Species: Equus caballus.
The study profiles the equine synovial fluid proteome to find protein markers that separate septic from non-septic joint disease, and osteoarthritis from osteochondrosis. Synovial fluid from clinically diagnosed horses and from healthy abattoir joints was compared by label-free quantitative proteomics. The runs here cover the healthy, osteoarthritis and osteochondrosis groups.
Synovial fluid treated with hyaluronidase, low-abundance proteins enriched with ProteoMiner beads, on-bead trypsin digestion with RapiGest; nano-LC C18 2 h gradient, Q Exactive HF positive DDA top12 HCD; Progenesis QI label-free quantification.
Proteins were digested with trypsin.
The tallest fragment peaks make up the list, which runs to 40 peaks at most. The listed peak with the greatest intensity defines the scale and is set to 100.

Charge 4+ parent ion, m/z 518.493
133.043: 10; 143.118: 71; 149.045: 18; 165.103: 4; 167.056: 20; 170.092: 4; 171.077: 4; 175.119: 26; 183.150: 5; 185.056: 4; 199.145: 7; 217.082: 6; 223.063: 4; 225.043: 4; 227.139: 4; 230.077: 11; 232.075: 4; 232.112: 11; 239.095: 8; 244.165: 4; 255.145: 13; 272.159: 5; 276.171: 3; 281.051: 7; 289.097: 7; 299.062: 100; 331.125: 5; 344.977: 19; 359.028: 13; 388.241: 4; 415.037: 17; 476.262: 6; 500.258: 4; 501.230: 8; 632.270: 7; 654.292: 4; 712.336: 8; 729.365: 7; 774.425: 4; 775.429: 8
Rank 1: (+57.02)-ITDNMFC(+57.02)AGFKPDEGRR - about even, 40%
Neutral mass: 2069.943 Da
Peak assignments: 175.119 (y1 +R), 388.241 (y3 +GR), 729.365 (y6 +PDE), 272.159 (b2 +(+57.02)-IT), 501.230 (b4 +DN), 632.270 (b5 +M), 500.258 (y4-NH3), 712.336 (y6-NH3), 143.118 (a1), 244.165 (a2), 289.097 (int(C(+57.02)AG)), 331.125 (int(TDN)), 133.043 (imm(C(cam)))